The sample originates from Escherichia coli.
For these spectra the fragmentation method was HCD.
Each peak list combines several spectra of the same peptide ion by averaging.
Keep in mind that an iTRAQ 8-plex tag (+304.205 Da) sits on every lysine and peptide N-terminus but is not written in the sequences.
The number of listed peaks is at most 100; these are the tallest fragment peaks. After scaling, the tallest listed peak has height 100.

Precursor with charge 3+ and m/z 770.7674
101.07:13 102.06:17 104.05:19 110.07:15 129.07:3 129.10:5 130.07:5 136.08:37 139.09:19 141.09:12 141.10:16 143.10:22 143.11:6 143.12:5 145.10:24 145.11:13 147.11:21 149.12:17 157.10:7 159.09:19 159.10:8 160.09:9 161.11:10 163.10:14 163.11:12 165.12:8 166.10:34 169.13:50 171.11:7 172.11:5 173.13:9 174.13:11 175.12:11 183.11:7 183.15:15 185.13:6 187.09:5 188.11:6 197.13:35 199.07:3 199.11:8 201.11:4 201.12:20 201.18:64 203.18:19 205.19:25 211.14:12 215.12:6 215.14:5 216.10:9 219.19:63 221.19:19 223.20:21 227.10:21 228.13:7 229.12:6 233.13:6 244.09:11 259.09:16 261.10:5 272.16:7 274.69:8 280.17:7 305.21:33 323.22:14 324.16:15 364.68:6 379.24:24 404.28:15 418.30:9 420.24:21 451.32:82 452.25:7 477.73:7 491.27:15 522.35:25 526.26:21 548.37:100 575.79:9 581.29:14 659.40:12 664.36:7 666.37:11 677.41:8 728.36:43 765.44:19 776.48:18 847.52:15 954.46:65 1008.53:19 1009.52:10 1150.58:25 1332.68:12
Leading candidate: M[+15.9949]EFPEPVISIAVEPK (prob. 99%)
Molecular formula: C92[13C]14H172N22[15N]2O30S; Calculated monoisotopic mass: 2309.2802 Da; Intensity explained: 32%; Cleavages seen: 10 of 14; From protein: Elongation factor G (fusA, P0A6M8); Location: 409-423
Matched peaks: 102.06 [E immonium], 104.05 [M immonium], 272.16 [internal-SIA], 274.69 [y2^2], 305.21 [intact tag], 324.16 [internal-PEP], 451.32 [y1], 452.25 [b1], 548.37 [y2], 581.29 [b2], 659.40 [y3-H2O], 664.36 [b3-CH4SO], 677.41 [y3], 728.36 [b3], 776.48 [y4], 847.52 [y5], 954.46 [b5], 1150.58 [b7], 1332.68 [b9-H2O]